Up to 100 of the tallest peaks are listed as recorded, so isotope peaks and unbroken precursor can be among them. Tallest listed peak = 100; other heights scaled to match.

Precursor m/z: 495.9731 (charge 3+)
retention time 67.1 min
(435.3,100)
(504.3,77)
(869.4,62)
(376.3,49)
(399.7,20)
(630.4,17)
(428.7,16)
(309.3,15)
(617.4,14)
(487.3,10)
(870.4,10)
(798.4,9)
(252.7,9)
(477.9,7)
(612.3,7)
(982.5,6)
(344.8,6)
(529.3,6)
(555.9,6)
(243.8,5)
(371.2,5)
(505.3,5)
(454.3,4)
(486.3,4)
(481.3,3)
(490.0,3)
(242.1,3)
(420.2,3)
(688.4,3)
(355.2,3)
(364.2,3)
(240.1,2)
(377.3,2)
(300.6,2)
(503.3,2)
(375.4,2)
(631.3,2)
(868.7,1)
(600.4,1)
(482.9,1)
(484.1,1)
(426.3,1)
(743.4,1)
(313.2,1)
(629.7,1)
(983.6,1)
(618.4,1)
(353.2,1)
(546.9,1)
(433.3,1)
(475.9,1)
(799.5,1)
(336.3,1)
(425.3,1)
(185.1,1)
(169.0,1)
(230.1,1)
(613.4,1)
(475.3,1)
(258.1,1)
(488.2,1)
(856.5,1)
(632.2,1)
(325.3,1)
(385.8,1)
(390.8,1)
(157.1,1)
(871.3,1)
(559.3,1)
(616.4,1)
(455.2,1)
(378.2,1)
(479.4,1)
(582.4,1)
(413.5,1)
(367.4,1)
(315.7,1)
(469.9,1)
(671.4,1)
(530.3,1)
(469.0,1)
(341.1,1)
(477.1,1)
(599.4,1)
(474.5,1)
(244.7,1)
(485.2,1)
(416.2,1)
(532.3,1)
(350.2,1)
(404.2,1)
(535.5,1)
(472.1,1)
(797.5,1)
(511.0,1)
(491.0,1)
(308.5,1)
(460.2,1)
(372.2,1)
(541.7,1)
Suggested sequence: [TMT6plex]-GEITPAAIQK[TMT6plex], almost certain
Modified residues: a TMT 6/10/11-plex tag on the N-terminus and a TMT 6/10/11-plex tag on K10 | Intensity explained: 87% | Bonds covered: 7 of 9 | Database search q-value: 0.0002 | Measured neutral mass: 1484.897 Da
Marked peaks: 252.7: y2^2, 309.3: y3^2, 344.8: y4^2, 355.2: b5-18^2, 364.2: b5^2, 376.3: y1, 377.3: y1 iso1, 399.7: b6^2, 428.7: y6^2, 435.3: b7^2, 486.3: y2-18, 487.3: y2-17, 488.2: y2-17 iso1, 490.0: precursor-18^3, 504.3: y2, 505.3: y2 iso1, 529.3: b3, 530.3: b3 iso1, 555.9: b9^2, 612.3: b4-18, 613.4: b4-18 iso1, 617.4: y3, 618.4: y3 iso1, 630.4: b4, 631.3: b4 iso1, 688.4: y4, 798.4: b6, 799.5: b6 iso1, 869.4: b7, 870.4: b7 iso1, 982.5: b8, 983.6: b8 iso1

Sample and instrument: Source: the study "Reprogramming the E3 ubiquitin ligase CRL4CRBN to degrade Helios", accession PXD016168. Sample from Homo sapiens. Conditions of this sample: run type: fraction series; strain: Jurkat; material: cells; health: T-cell acute lymphoblastic leukemia cell line; time: 4 hours; tmt channels: vehicle (DMSO) x3, ALV1 1 µM, ALV2 1 µM; fraction: 1. Protein cleavage by trypsin. The peptide ions were fragmented by CID; the mass spectrometer was Orbitrap Fusion Lumos. MS2 resolution: low (0.5 m/z tolerance).